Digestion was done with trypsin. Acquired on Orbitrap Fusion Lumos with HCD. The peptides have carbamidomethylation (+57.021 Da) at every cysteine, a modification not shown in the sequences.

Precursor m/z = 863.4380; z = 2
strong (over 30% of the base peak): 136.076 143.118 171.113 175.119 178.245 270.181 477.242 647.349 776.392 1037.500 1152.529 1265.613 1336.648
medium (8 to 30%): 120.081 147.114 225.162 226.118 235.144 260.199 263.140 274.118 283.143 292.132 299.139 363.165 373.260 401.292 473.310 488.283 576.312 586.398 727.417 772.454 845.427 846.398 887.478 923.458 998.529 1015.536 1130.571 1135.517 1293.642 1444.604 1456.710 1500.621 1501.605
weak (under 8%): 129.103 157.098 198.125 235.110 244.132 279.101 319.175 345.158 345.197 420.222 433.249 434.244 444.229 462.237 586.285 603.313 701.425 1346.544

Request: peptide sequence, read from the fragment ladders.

A neutral mass of 1724.861 Da follows from the precursor at m/z 863.4380 with charge 2+.

The y ions, taken from the C-terminus, build up from water plus a proton (19.018):
y1 147.114: +128.096 = K
y2 260.199: +113.085 = L/I
y4 473.310: +213.111 = a gap that could be G + R, or N + V
y5 586.398: +113.088 = L/I
y6 701.425: +115.027 = D
y7 772.454: +71.029 = A
y8 887.478: +115.024 = D
y9 1015.536: +128.058 = Q
y10 1130.571: +115.035 = D
y11 1293.642: +163.071 = Y
y12 1456.710: +163.068 = Y
Between the last y ion and the whole peptide (MH+): 269.16 = an unread stretch

b series, read from the N-terminus, starting from a proton (1.007):
b2 171.113: +170.106 = a gap that could be A + V, or G + L/I
b3 270.181: +99.068 = V
b4 433.249: +163.068 = Y

Putting the steps together: [gap 170.106]VYYDQDADL[gap 213.111]LK. This is not a full sequence. Each L may be isoleucine.

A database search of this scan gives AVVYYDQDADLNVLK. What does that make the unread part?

- AV: calculated 170.106, observed 170.106
- NV: calculated 213.111, observed 213.111
Peptide mass: 1724.862 Da (calculated).

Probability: 0.99
Labelled peaks:
171.113 b(2)
136.076 imm. Y
143.118 a(2)
270.181 b(3)
1130.571 y(10)
1293.642 y(11)
887.478 y(8)
772.454 y(7)
1015.536 y(9)
473.310 y(4)
586.398 y(5)
1456.710 y(12)
998.529 y(9)-NH3
260.199 y(2)
147.114 y(1)
701.425 y(6)
129.103 y(1)-H2O
433.249 b(4)